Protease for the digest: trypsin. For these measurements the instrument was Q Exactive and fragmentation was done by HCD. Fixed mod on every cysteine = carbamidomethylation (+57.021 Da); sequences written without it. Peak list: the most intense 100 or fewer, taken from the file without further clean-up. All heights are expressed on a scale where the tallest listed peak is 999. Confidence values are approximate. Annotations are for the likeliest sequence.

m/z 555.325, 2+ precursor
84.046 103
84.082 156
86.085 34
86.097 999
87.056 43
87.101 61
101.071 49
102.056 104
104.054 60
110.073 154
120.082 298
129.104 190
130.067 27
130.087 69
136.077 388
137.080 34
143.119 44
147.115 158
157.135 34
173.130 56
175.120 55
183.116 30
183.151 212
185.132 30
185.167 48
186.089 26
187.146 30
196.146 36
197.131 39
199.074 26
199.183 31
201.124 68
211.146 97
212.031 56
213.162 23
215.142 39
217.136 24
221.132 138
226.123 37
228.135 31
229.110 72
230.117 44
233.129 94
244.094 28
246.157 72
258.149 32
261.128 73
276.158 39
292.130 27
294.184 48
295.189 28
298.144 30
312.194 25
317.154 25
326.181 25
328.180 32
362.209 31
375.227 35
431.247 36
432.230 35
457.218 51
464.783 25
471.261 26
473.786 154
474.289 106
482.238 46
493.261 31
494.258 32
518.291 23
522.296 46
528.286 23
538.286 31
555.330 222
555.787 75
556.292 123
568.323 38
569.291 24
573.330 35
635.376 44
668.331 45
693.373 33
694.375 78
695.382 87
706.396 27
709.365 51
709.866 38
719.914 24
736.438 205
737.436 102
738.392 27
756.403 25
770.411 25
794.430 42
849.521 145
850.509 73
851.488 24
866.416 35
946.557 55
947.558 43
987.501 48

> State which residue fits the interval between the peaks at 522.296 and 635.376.
Taking the difference yields 113.080, in agreement with leucine or isoleucine (L/I), residue mass 113.084.

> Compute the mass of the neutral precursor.
It is 1108.635 Da, since (m/z − 1.00728) × 2 gives that value.

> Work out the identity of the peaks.
84.05 imm E-H2O, 84.08 imm K-NH3, 86.10 imm L/I, 87.10 imm L/I isotope, 102.06 imm E, 120.08 imm F, 129.10 y1-H2O, 130.09 y1-NH3, 136.08 imm Y, 137.08 imm Y isotope, 147.12 y1, 183.15 int PI-CO, 187.15 int IT-CO, 197.13 int IT-H2O, 211.15 int PI, 215.14 int IT, 233.13 a2, 258.15 y2-H2O, 261.13 b2, 276.16 y2, 294.18 int PIT-H2O, 312.19 int PIT, 362.21 int TLF, 375.23 y3, 464.78 y8-H2O 2+, 473.79 y8 2+, 474.29 y8 2+ isotope, 522.30 y4, 635.38 y5, 736.44 y6, 737.44 y6 isotope, 849.52 y7, 946.56 y8, 947.56 y8 isotope

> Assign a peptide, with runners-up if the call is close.
YPITLFVEK, 99%

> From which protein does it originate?
Heat shock protein HSP 90-alpha A2 (HSP90AA2P, Q14568), residues 216 to 224; it is shared, with other genes numbering 2.

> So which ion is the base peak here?
The signal at m/z 86.097 corresponds to imm L/I, namely the immonium ion of leucine or isoleucine.